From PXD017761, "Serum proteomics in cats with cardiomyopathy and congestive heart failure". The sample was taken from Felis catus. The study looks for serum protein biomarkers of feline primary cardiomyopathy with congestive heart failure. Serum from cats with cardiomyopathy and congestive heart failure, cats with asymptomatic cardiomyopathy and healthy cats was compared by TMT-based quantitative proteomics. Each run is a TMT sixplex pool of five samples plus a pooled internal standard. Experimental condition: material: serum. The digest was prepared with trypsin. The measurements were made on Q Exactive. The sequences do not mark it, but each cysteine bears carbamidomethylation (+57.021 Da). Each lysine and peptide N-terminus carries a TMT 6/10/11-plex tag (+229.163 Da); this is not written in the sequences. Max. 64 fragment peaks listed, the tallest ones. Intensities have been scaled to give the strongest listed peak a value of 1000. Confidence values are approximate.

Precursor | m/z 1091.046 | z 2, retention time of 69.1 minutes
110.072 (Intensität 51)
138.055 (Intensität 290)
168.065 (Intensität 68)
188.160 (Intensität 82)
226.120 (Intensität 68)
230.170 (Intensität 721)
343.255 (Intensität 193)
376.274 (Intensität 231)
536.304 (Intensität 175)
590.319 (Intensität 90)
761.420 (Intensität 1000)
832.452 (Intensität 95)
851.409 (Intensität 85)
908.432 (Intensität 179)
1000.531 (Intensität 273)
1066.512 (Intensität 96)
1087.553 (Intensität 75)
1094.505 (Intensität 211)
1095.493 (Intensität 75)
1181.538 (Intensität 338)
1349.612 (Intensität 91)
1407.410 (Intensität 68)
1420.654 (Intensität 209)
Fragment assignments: 376.274 = y1; 536.304 = y2; 761.420 = y4; 832.452 = y5; 1000.531 = y7; 1087.553 = y8; 343.255 = b1; 590.319 = b3; 851.409 = b6; 908.432 = b7; 1094.505 = b8; 1181.538 = b9; 1349.612 = b11; 1420.654 = b12; 1066.512 = a8; 230.170 = tag ion
First choice: LSCSSSGWSPAAPQCK [confident]
Modifications: only the fixed ones; Formula: C87[13C]8H151N23[15N]2O29S2; Monoisotopic mass: 2180.0760 Da; Matched intensity: 85%; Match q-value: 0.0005; Protein match: Sushi domain-containing protein (A0ABI7W889); Location: 71-86; Species: Felis catus; Order not fixed by the main ion series: S2-C3, P10-A11, P13-Q14